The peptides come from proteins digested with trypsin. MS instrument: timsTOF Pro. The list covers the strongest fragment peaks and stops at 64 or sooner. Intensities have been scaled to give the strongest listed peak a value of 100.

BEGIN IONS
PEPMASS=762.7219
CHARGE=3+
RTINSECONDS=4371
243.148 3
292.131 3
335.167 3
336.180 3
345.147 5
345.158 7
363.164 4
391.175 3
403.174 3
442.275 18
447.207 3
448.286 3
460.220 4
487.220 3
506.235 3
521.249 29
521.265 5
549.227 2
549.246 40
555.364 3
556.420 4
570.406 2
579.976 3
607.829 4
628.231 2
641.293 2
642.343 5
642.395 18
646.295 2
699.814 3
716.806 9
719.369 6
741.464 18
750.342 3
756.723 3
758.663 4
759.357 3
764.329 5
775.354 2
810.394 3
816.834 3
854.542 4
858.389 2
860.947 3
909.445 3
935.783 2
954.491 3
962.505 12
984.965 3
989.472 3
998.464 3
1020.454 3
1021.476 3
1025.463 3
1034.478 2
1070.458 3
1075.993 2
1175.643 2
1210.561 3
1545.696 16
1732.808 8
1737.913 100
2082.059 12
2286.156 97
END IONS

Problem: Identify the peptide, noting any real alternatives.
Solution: FGSAWPGENKDNEIVSIPGLR
P(correct): 99%

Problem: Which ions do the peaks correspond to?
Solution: 292.131 (b3); 345.158 (b4-H2O); 363.164 (b4); 442.275 (y4); 521.249 (a5); 549.246 (b5); 555.364 (y5); 641.293 (int(PGENKD)); 642.395 (y6); 646.295 (b6); 716.806 (b13²⁺); 741.464 (y7); 756.723 (precursor-H2O³⁺); 854.542 (y8); 860.947 (y16-NH3²⁺); 962.505 (y17²⁺); 1545.696 (b14); 1737.913 (y16); 2082.059 (y19); 2286.156 (precursor)